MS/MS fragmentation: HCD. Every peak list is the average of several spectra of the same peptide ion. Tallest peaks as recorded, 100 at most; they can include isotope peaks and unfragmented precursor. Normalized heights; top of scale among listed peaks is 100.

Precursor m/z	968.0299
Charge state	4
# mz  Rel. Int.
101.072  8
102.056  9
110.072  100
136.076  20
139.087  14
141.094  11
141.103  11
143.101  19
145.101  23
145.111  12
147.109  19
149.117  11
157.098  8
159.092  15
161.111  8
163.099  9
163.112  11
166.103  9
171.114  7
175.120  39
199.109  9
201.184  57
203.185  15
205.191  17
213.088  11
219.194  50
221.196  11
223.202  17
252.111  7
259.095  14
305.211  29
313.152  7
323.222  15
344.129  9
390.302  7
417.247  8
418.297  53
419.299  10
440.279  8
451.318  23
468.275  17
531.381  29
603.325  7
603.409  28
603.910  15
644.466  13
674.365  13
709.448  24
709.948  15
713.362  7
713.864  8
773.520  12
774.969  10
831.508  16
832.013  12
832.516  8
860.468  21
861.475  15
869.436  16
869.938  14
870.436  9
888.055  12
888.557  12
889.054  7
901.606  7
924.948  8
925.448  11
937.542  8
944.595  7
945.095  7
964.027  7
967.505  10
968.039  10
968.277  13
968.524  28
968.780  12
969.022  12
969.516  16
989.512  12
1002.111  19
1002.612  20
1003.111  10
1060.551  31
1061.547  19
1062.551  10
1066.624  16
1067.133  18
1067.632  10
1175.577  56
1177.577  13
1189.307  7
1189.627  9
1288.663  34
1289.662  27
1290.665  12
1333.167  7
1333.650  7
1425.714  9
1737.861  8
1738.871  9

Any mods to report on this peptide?
Yes. Mods: an iTRAQ 8-plex tag on the N-terminus and an iTRAQ 8-plex tag on K5.

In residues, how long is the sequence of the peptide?
A total of 28 residues.

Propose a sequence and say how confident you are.
[iTRAQ8plex]-LLLEK[iTRAQ8plex]PDMLLLDEPTNHLDAESVAWLER
Estimated confidence: 0.99
Other possibilities: none in contention

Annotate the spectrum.
175.12	y1
417.25	y3
603.33	y4
674.37	y5
860.47	y7
989.51	y8
1060.55	y9
1175.58	y10
1288.66	y11
1425.71	y12
713.36	y12++
1737.86	y15
869.44	y15++
418.30	b1
531.38	b2
644.47	b3
773.52	b4
603.41	b5++
709.45	b7++
774.97	b8++
831.51	b9++
888.06	b10++
944.60	b11++
1002.11	b12++
1066.62	b13++
1189.31	b26+++
924.95	y16-H2O++
925.45	y16-NH3++
390.30	a1
968.04	parent++++
171.11	int. VA
199.11	int. PT
213.09	int. PD
252.11	int. NH
313.15	int. PTN
344.13	int. PDM
102.06	immonium E
110.07	immonium H
159.09	immonium W
305.21	whole tag
419.30	b1 isotope
603.91	b5++ isotope
709.95	b7++ isotope
713.86	y12++ isotope
832.01	b9++ isotope
832.52	b9++ 2nd isotope
861.48	y7 isotope
869.94	y15++ isotope
870.44	y15++ 2nd isotope
888.56	b10++ isotope
889.05	b10++ 2nd isotope
945.10	b11++ isotope
968.28	parent++++ isotope
968.52	parent++++ 2nd isotope
968.78	parent++++ 3rd isotope
1002.61	b12++ isotope
1003.11	b12++ 2nd isotope
1061.55	y9 isotope
1062.55	y9 2nd isotope
1067.13	b13++ isotope
1067.63	b13++ 2nd isotope
1189.63	b26+++ isotope
1289.66	y11 isotope
1290.67	y11 2nd isotope
1738.87	y15 isotope

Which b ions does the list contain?
b1, b2, b3, b4, b5, b7, b8, b9, b10, b11, b12, b13 and b26.